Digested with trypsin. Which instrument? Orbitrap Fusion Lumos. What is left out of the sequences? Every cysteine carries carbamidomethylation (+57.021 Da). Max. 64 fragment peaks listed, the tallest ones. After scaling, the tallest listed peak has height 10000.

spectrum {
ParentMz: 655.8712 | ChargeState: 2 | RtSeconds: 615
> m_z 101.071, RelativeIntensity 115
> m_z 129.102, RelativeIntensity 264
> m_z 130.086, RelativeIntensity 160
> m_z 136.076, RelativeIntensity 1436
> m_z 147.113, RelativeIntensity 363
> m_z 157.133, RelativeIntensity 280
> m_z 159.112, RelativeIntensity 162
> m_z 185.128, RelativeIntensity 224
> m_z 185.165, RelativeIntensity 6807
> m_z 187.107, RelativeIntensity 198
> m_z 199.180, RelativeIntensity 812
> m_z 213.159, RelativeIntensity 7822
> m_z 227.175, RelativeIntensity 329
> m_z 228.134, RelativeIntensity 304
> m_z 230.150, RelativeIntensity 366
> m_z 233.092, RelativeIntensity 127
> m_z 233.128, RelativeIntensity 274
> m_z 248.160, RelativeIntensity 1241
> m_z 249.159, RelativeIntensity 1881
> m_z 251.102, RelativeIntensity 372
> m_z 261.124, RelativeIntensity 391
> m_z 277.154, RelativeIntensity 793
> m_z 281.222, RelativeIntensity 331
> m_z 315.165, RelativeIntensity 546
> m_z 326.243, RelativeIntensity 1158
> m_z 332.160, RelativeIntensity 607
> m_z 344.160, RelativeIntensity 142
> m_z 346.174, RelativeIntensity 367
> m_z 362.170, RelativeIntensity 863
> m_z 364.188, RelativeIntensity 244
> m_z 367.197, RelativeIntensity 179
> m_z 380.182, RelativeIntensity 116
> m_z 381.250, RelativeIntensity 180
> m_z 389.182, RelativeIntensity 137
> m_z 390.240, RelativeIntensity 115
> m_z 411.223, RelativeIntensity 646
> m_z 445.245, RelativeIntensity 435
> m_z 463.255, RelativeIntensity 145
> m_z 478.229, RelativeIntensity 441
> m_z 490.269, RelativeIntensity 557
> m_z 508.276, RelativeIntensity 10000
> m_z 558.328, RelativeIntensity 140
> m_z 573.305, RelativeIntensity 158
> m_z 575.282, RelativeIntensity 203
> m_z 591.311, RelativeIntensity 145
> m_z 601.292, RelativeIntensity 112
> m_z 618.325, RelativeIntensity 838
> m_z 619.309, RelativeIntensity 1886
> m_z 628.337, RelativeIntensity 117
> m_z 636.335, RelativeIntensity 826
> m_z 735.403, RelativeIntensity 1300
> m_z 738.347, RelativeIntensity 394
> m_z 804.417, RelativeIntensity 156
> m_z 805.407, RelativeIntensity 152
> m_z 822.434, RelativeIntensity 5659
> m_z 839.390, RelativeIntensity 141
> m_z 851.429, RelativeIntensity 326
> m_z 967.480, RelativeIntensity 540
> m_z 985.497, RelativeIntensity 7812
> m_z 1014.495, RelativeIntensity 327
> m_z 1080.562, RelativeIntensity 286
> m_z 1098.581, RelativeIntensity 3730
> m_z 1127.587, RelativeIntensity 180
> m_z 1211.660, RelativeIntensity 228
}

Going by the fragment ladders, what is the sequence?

The precursor ion at m/z 655.8712 carries charge 2+, so its neutral mass is 1309.728 Da.

From the C-terminus, the y series, with water plus one proton (19.018) as its origin:
y1 147.113: +128.095 = K
y2 248.160: +101.047 = T
y3 411.223: +163.063 = Y
y4 508.276: +97.053 = P
y5 636.335: +128.059 = Q
y6 735.403: +99.068 = V
y7 822.434: +87.031 = S
y8 985.497: +163.063 = Y
y9 1098.581: +113.084 = L/I
y10 1211.660: +113.079 = L/I
Whole peptide (MH+) minus the last y ion: 99.08 = V

b series (read from the N-terminus; start 1.007, a proton):
b2 213.159: +212.152 = a gap that could be L/I + V
b3 326.243: +113.084 = L/I

VLIYSVQPYTK matches; calculated mass 1309.728 Da. These steps cannot tell L from I.

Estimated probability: 0.99
Identified fragments: imm(Q) 101.071; y(1)-H2O 129.102; y(1)-NH3 130.086; imm(Y) 136.076; y(1) 147.113; internal SV-CO 159.112; a(2) 185.165; internal SV 187.107; internal LI-CO 199.180; b(2) 213.159; internal LI 227.175; internal VQ 228.134; y(2)-H2O 230.150; internal YS-H2O 233.092; internal PY-CO 233.128; y(2) 248.160; internal IY-CO 249.159; internal YS 251.102; internal PY 261.124; internal IY 277.154; internal SVQ 315.165; b(3) 326.243; internal PYT-H2O 344.160; internal IYS-H2O 346.174; internal PYT 362.170; internal IYS 364.188; internal QPY 389.182; internal LIY 390.240; y(3) 411.223; internal IYSV 463.255; internal YSVQ 478.229; y(4)-H2O 490.269; y(4) 508.276; b(5)-H2O 558.328; y(5)-H2O 618.325; y(5)-NH3 619.309; y(5) 636.335; y(6) 735.403; y(7)-H2O 804.417; y(7)-NH3 805.407; y(7) 822.434; y(8)-H2O 967.480; y(8) 985.497; y(9)-H2O 1080.562; y(9) 1098.581; y(10) 1211.660